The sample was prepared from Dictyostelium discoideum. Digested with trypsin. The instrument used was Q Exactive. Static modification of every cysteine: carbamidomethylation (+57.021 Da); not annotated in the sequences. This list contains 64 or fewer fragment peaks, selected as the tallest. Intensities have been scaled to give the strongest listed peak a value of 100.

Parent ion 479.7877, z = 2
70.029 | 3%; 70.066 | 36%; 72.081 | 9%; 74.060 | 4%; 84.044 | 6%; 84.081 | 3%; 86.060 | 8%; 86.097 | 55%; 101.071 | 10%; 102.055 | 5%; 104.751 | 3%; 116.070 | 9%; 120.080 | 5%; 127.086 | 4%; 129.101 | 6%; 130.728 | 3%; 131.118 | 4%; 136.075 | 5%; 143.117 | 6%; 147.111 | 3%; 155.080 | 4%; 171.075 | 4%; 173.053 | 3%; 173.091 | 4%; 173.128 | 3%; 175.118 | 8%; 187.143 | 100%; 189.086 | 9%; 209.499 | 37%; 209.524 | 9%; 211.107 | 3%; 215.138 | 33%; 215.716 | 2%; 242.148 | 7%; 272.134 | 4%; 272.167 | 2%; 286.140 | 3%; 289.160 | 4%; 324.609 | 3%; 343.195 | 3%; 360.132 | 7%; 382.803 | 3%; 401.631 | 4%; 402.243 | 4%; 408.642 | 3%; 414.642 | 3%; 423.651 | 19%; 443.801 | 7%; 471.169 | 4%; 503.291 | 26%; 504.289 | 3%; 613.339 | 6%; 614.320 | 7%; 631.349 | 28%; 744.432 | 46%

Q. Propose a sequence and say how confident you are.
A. TIIQTINR
Match probability: 0.99

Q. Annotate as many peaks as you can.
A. 74.060 a1; 84.044 Q-17 immonium; 86.097 L/I immonium; 101.071 Q immonium; 175.118 y1; 187.143 a2; 215.138 b2; 242.148 IQ internal; 272.134 y2-17; 289.160 y2; 343.195 IQT internal; 402.243 y3; 503.291 y4; 613.339 y5-18; 614.320 y5-17; 631.349 y5; 744.432 y6

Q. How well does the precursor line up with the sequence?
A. The computed m/z is 479.7876; the error is therefore +0.1 ppm.

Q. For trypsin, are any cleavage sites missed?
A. No site was missed.

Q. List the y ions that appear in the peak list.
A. y1, y2, y3, y4, y5 and y6.